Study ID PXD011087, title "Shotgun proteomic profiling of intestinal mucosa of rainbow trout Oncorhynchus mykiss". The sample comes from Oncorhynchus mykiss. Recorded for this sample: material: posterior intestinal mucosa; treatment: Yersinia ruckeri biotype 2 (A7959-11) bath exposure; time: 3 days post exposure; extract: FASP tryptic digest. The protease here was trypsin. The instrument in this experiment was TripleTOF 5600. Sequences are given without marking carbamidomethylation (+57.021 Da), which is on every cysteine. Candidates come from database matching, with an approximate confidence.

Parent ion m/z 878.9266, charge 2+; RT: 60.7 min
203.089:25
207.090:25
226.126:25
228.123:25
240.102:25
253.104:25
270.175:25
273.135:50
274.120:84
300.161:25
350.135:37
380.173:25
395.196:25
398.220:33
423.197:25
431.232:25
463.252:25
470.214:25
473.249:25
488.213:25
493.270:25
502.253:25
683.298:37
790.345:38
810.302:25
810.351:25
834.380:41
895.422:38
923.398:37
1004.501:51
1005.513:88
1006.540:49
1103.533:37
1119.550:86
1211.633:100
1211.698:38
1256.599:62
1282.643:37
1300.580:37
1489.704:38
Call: SWNIHDGLPVNDFSR (prob. 0.90)
PTMs: none
Elemental formula: C78H113N23O24
Theoretical neutral mass: 1755.8329 Da
Precursor error: +3.3 ppm
Matched intensity: 24%
Measured neutral mass: 1755.839 Da
Marked peaks: 1004.501: y9 | 1256.599: y11 | 274.120: b2 | 810.351: b7 | 1119.550: b10 | 350.135: internal DFS | 423.197: internal IHDG